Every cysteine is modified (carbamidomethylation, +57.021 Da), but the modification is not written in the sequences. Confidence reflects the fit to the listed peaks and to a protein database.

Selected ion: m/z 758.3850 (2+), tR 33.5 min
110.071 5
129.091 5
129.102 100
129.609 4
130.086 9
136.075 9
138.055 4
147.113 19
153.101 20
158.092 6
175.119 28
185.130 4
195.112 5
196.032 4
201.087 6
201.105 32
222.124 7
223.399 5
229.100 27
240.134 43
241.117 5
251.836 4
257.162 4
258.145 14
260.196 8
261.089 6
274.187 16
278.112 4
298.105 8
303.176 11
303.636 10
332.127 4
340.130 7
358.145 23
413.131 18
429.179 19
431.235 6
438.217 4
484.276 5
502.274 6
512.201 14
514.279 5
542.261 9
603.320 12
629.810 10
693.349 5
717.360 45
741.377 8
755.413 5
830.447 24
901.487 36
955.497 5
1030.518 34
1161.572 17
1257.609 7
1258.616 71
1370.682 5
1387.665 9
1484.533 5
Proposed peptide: KEPMEALNTAQGAR
ID confidence: 99%
Alternative assignments: none found
Intensity explained: 61%
Bonds covered: 12 of 13
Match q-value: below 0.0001
From protein: Transmembrane protein 65 (TMEM65, Q6PI78)
Residues: 60-73
Species: Homo sapiens
Residues whose order the peaks leave open: G12-A13
Interpreted peaks:
158.09  y1-NH3
175.12  y1
185.13  int AL
201.09  int EA
201.11  int PM-CO
229.10  int PM
240.13  b2-H2O
241.12  b2-NH3
258.15  b2
261.09  int ME
303.18  y3
332.13  int MEA
340.13  int EPM-H2O
358.15  int EPM
429.18  int PMEA
431.24  y4
502.27  y5
542.26  int PMEAL
603.32  y6
629.81  y12++
717.36  y7
830.45  y8
901.49  y9
1030.52  y10
1161.57  y11
1258.62  y12
1387.67  y13

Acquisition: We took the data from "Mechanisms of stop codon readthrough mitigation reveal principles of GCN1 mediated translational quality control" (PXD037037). The study's record names Caenorhabditis elegans and Homo sapiens. The digestion used trypsin. Spectra from Q Exactive HF, fragmentation method HCD.